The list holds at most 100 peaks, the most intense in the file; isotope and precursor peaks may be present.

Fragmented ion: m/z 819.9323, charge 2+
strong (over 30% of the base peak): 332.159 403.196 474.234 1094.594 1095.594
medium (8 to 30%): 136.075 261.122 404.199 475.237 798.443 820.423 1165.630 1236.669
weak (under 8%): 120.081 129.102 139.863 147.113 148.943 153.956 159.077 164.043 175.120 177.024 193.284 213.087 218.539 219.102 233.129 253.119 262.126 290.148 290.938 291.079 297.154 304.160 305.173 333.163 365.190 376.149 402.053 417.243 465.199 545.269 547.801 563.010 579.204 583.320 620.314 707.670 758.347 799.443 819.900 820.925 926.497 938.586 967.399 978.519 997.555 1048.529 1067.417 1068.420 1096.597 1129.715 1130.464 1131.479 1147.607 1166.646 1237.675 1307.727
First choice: (+42.01)-AFAAAAPAQPGQVLER
Certainty: 99%
Not ruled out: none
Modified residues: acetylation on the N-terminus; Formula: C73H115N21O22; Order taken from the database: A1-F2, P7-A8, P10-V13
Assigned peaks:
120.08,imm(F)
175.12,y1
233.13,a2
261.12,b2
262.13,b2 isotope
290.15,int. FAA
297.15,int. PAQ
304.16,y2
332.16,b3
333.16,b3 isotope
403.20,b4
404.20,b4 isotope
417.24,y3
474.23,b5
475.24,b5 isotope
545.27,b6
547.80,y10++
583.32,y11++
798.44,y7
799.44,y7 isotope
926.50,y8
1094.59,y10
1095.59,y10 isotope
1096.60,y10 2nd isotope
1147.61,y11-H2O
1165.63,y11
1236.67,y12
1237.68,y12 isotope

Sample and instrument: Organism: Homo sapiens. The proteins underwent trypsin digestion. Fragmentation mode: HCD.